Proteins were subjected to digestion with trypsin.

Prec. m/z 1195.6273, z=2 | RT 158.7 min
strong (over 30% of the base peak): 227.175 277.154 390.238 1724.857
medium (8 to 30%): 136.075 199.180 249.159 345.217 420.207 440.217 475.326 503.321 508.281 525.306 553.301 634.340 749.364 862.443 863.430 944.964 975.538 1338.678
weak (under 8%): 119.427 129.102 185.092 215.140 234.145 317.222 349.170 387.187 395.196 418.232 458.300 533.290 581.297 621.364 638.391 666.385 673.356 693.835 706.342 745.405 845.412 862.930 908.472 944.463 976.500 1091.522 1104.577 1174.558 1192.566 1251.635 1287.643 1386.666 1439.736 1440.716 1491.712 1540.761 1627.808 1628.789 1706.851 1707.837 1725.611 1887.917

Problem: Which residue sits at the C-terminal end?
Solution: K = lysine.

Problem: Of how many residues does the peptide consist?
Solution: Residues: 21.

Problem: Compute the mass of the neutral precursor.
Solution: Multiplying (m/z − 1.00728) by 2 gives a neutral mass of 2389.240 Da.

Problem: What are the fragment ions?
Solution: 234.15 [y2], 349.17 [y3], 420.21 [y4], 533.29 [y5], 634.34 [y6], 749.36 [y7], 862.44 [y8], 975.54 [y9], 1104.58 [y10], 1251.64 [y11], 1338.68 [y12], 1439.74 [y13], 1540.76 [y14], 1627.81 [y15], 1724.86 [y16], 862.93 [y16^2], 1887.92 [y17], 944.46 [y17^2], 227.18 [b2], 390.24 [b3], 503.32 [b4], 666.39 [b5], 129.10 [y1-H2O], 1706.85 [y16-H2O], 1707.84 [y16-NH3], 199.18 [a2], 475.33 [a4], 638.39 [a5], 185.09 [internal PS], 215.14 [internal TI], 249.16 [internal LY-CO], 277.15 [internal LY], 387.19 [internal PSTT], 440.22 [internal YLY], 553.30 [internal LYLY], 136.08 [imm Y], 863.43 [y16^2 M+1], 944.96 [y17^2 M+1]

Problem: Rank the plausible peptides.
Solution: ILYLYPSTTSFELIDTIADSK (99%)